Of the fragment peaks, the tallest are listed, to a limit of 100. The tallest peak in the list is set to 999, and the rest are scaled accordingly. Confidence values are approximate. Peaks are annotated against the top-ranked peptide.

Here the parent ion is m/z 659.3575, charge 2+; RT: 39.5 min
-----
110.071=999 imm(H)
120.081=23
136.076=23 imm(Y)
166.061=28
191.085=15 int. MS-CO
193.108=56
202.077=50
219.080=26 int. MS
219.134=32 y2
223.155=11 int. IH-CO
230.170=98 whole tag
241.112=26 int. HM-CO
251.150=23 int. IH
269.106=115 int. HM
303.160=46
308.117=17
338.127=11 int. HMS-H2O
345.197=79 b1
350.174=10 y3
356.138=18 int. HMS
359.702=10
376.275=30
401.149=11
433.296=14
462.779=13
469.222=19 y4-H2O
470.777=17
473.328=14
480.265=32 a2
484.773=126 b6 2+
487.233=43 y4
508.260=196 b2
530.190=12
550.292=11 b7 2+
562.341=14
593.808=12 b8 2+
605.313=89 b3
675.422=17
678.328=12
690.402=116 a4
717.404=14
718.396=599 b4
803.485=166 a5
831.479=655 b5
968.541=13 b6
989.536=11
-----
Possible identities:
1. [+229.1629]-DYPIIHMSL (confidence 0.50)
2. [+229.1629]-DYPLIHMSL (confidence 0.50)

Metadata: The sample analysed here came from Chryseobacterium sp. P567. Digested with trypsin. The peptide ions were fragmented by HCD; the mass spectrometer was Orbitrap Exploris 480.